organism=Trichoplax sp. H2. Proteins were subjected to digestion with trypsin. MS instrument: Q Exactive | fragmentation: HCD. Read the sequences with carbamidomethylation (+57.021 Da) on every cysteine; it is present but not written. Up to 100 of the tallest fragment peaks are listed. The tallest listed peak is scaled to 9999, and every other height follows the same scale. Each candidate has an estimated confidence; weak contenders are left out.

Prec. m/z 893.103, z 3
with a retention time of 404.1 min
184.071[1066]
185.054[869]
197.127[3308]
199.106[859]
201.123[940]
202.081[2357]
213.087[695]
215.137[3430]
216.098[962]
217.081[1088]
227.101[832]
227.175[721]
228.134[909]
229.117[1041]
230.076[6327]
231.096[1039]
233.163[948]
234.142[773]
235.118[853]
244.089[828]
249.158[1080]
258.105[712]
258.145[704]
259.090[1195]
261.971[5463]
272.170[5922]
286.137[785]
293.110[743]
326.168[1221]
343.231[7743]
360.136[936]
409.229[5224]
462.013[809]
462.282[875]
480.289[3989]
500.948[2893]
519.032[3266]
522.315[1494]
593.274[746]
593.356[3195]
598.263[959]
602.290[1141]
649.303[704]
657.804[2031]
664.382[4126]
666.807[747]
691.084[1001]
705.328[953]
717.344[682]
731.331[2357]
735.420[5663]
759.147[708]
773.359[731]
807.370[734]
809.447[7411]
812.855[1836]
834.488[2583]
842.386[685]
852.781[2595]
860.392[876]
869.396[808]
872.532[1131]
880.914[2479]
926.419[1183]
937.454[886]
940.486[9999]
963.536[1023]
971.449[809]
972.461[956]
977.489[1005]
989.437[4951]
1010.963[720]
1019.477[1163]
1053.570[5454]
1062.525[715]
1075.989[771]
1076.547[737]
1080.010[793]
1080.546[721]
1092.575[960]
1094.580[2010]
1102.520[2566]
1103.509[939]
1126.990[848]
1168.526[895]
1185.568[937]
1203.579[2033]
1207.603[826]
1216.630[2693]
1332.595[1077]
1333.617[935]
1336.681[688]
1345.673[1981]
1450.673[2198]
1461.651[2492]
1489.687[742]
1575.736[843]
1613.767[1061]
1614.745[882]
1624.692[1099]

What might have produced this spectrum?
- KLETDDASELTEEYIMSEIHPVK (firm)

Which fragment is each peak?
[(343.231, "y3"), (360.136, "internal TEE"), (462.282, "y4-H2O"), (480.289, "y4"), (602.290, "b11^2"), (657.804, "b12-H2O^2"), (666.807, "b12^2"), (731.331, "b13^2"), (773.359, "b7"), (809.447, "y7"), (812.855, "b14^2"), (842.386, "b8-H2O"), (860.392, "b8"), (869.396, "b15^2"), (940.486, "y8"), (989.437, "b9"), (1053.570, "y9"), (1102.520, "b10"), (1103.509, "y19^2"), (1216.630, "y10"), (1345.673, "y11"), (1461.651, "b13")]